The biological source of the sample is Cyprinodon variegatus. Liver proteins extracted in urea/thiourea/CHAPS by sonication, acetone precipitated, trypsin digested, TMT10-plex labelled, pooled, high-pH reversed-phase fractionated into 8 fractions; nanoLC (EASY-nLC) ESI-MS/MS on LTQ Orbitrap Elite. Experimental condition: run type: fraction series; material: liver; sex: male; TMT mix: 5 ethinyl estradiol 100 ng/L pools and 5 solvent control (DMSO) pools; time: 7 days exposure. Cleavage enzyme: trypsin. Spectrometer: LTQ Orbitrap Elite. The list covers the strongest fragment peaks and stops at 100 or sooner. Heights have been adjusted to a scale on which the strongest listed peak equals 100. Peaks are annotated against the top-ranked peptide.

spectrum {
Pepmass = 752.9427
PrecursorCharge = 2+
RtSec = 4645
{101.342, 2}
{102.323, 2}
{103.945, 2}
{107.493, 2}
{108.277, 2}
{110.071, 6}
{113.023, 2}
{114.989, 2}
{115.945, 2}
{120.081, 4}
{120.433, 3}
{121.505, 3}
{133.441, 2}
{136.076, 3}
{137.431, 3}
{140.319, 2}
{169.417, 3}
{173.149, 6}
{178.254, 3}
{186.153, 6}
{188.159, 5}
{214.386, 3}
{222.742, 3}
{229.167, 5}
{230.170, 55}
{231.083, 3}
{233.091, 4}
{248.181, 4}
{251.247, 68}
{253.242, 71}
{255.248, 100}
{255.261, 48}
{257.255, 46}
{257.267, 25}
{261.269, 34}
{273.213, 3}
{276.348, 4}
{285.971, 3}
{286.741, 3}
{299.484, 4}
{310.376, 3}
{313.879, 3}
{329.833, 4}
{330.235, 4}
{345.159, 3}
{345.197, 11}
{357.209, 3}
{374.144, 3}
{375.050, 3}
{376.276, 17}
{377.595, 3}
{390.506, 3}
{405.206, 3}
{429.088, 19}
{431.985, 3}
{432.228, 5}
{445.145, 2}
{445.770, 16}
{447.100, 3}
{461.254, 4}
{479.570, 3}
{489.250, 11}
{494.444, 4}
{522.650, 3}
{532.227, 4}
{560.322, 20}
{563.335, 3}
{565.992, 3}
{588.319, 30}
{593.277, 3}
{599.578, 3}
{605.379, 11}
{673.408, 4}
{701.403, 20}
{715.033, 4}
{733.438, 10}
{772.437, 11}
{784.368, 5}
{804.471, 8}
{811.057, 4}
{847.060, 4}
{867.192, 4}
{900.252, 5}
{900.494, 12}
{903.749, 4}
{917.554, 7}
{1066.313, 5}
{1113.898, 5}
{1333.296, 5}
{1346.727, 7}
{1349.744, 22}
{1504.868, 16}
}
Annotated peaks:
376.28  y1
605.38  y3
733.44  y4
804.47  y5
917.55  y6
345.20  b1
432.23  b2
489.25  b3
588.32  b4
701.40  b5
772.44  b6
900.49  b7
461.25  a3
560.32  a4
673.41  a5
1504.87  p
230.17  tag ion
Best match: (+229.16)-DSGVLAQTQK(+229.16), probability 99%
Modified residues: a TMT 6/10/11-plex tag on the N-terminus and a TMT 6/10/11-plex tag on K10
Theoretical neutral mass: 1503.8663 Da
Error: +3.1 ppm
Share of listed intensity explained: 27%
Bonds covered: 8 of 9
Measured neutral mass: 1503.871 Da
Residues whose order the peaks leave open: T8-Q9